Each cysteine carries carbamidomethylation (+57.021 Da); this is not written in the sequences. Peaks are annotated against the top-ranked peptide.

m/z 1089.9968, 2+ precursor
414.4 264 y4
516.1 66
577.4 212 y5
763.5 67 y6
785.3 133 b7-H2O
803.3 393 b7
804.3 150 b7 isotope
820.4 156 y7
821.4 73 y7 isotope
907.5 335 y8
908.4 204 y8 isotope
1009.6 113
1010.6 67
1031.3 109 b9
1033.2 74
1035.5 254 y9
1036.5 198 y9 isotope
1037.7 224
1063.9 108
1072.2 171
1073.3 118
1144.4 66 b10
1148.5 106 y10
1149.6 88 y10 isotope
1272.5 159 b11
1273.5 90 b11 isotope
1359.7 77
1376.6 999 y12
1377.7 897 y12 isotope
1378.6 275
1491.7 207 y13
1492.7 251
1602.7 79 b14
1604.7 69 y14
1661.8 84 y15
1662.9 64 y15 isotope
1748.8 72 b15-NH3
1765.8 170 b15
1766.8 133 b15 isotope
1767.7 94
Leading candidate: WTDDGLDPMLQSGWYPAAR
Certainty: near certain, 99%
Other contenders: none found
Formula: C98H139N25O30S | Error: -2.3 ppm | Intensity explained: 78% | Backbone bonds with an ion: 11 of 18 | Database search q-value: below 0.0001

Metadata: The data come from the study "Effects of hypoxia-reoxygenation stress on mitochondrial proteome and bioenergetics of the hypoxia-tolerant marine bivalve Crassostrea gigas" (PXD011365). The sample was obtained from Magallana gigas. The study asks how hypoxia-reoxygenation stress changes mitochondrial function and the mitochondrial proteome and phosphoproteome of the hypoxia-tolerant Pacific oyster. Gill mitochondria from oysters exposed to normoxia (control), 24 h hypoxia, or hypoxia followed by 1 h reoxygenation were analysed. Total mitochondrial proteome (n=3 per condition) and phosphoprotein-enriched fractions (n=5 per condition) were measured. Conditions of this sample: material: gill mitochondria; extract: phosphoprotein-enriched mitochondrial proteins. Peptides were generated by digestion with trypsin. Expect fragment mass errors of up to 0.5 m/z.